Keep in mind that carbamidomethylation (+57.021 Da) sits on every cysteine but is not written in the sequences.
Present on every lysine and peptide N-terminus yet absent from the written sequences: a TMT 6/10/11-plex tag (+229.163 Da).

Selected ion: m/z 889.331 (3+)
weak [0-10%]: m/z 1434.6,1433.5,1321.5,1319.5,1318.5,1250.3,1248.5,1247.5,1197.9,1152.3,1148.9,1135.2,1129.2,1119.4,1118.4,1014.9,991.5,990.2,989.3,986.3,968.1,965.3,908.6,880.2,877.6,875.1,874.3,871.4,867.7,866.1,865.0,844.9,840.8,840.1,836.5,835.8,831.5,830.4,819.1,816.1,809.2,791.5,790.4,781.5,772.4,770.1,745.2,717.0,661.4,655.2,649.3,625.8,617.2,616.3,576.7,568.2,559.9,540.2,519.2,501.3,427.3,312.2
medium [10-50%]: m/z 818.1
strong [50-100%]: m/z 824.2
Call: GTLDEEDEEADS(ph)DT(ph)DDIDHR (almost certain, 99%)
Mods: phosphorylation on S12 and phosphorylation on T14 | Backbone bonds with an ion: 13 of 19
Explained peaks:
mz,ion
312.2,y_2
501.3,b_3
540.2,y_4
568.2,y_9-H3PO4++
616.3,b_4
625.8,y_10-H3PO4++
655.2,y_5
661.4,y_11-H3PO4++
745.2,b_5
770.1,y_6
790.4,y_13-H3PO4++
809.2,b_13-H3PO4++
874.3,b_6
875.1,b_6 isotope
989.3,b_7
990.2,b_7 isotope
1014.9,b_16-H3PO4++
1118.4,b_8
1119.4,b_8 isotope
1135.2,y_9-H3PO4
1247.5,b_9
1248.5,b_9 isotope
1250.3,y_10-H3PO4
1318.5,b_10
1319.5,b_10 isotope
1321.5,y_11-H3PO4
1433.5,b_11
1434.6,b_11 isotope

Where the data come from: In terms of species, the sample is from Homo sapiens. Recorded for this sample: strain: HEK293T; material: cells; extract: phosphopeptide enrichment (Fe-NTA); fraction: 1. The protease here was trypsin. Setup: Orbitrap Fusion Lumos, CID. Fragments were measured at unit resolution, so match them within 0.5 m/z.